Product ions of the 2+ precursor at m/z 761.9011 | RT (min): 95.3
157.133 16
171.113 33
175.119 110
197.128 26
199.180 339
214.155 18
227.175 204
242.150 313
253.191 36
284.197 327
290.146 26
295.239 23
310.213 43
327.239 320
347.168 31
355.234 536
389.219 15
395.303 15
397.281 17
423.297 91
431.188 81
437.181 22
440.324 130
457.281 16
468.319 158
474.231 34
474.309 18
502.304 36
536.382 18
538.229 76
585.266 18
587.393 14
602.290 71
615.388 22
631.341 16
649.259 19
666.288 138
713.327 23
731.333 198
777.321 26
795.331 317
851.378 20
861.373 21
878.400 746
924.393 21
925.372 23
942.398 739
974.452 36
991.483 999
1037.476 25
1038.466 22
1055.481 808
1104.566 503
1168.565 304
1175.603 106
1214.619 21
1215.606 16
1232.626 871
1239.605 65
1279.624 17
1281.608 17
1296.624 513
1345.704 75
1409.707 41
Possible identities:
1) ILGAILFEQTM(ox)DR (99%)
Elemental formula: C67H111N17O21S | Calculated mass: 1521.7861 Da | Precursor error: +1.0 ppm | Share of listed intensity explained: 92% | Bond coverage: 12 of 12 | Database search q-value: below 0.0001 | Protein: Fructose-bisphosphate aldolase class 1 (fda, P67472) | Observed mass: 1521.788 Da
Annotated peaks:
157.133 16 n/a
171.113 33 internal-LG
175.119 110 y1
197.128 26 n/a
199.180 339 a2
214.155 18 n/a
227.175 204 b2
242.150 313 internal-LGA
253.191 36 n/a
284.197 327 b3
290.146 26 y2
295.239 23 n/a
310.213 43 n/a
327.239 320 a4
347.168 31 n/a
355.234 536 b4
389.219 15 n/a
395.303 15 n/a
397.281 17 n/a
423.297 91 n/a
431.188 81 n/a
437.181 22 y3
440.324 130 a5
457.281 16 n/a
468.319 158 b5
474.231 34 y4-CH4SO
474.309 18 n/a
502.304 36 n/a
536.382 18 n/a
538.229 76 y4
585.266 18 n/a
587.393 14 n/a
602.290 71 y5-CH4SO
615.388 22 n/a
631.341 16 n/a
649.259 19 y5-NH3
666.288 138 y5
713.327 23 n/a
731.333 198 y6-CH4SO
777.321 26 y6-H2O
795.331 317 y6
851.378 20 n/a
861.373 21 n/a
878.400 746 y7-CH4SO
924.393 21 y7-H2O
925.372 23 y7-NH3
942.398 739 y7
974.452 36 n/a
991.483 999 y8-CH4SO
1037.476 25 y8-H2O
1038.466 22 n/a
1055.481 808 y8
1104.566 503 y9-CH4SO
1168.565 304 y9
1175.603 106 y10-CH4SO
1214.619 21 n/a
1215.606 16 n/a
1232.626 871 y11-CH4SO
1239.605 65 y10
1279.624 17 n/a
1281.608 17 n/a
1296.624 513 y11
1345.704 75 y12-CH4SO
1409.707 41 y12

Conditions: Species: Staphylococcus aureus. Digestion enzyme: trypsin. Instrument | Orbitrap Fusion Lumos.